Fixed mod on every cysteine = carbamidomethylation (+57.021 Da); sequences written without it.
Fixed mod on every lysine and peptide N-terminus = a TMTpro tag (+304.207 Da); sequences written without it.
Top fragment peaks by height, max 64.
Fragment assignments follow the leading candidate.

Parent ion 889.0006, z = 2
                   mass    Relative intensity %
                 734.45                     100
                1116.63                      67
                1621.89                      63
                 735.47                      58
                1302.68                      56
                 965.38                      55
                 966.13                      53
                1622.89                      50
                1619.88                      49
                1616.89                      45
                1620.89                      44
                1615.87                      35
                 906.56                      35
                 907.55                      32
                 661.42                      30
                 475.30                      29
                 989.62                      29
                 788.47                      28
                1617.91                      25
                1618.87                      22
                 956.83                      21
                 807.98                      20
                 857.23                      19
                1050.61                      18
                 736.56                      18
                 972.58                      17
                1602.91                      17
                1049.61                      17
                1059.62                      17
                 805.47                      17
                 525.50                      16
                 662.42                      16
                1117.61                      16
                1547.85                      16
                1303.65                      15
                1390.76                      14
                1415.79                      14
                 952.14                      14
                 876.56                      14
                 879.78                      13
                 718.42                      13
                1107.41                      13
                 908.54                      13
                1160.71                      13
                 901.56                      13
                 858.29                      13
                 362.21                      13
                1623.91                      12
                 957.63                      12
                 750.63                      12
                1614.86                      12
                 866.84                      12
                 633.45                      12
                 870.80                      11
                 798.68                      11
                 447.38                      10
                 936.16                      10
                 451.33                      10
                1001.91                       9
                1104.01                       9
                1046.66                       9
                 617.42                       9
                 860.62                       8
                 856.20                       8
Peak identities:
* 362.21 = b1
* 447.38 = a2
* 451.33 = y8++
* 475.30 = b2
* 617.42 = y5
* 633.45 = a3
* 661.42 = b3
* 662.42 = b3 isotope
* 718.42 = b4
* 788.47 = y7
* 805.47 = b5
* 876.56 = b6
* 901.56 = y8
* 972.58 = y9
* 989.62 = b7
* 1046.66 = b8
* 1059.62 = y10
* 1116.63 = y11
* 1117.61 = y11 isotope
* 1160.71 = b9
* 1302.68 = y12
* 1303.65 = y12 isotope
* 1390.76 = b11
* 1415.79 = y13
* 1602.91 = b13
Shortlist:
1. GLWGSALGNTEVIR (prob. 0.99)
PTMs: only the fixed ones
Molecular formula: C73[13C]7H130N20[15N]2O23
Monoisotopic mass: 1775.9855 Da
Mass error: +0.7 ppm
Intensity explained: 33%
Cleavages seen: 11 of 13
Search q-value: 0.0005
Neutral mass: 1775.987 Da
Order not fixed by the main ion series: T10-E11, V12-I13

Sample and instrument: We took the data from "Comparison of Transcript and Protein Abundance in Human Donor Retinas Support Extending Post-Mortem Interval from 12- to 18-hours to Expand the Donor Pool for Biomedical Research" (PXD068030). The material is from Homo sapiens. Recorded for this sample: material: retina (macular punch inferior to fovea); mixed in multiplex: post-mortem interval 12 h and 18 h, 7 donors; fraction: high pH fraction 30% acetonitrile. The sample was digested using trypsin. Instrument: Orbitrap Eclipse; fragmentation: CID. MS2 resolution: low (0.5 m/z tolerance).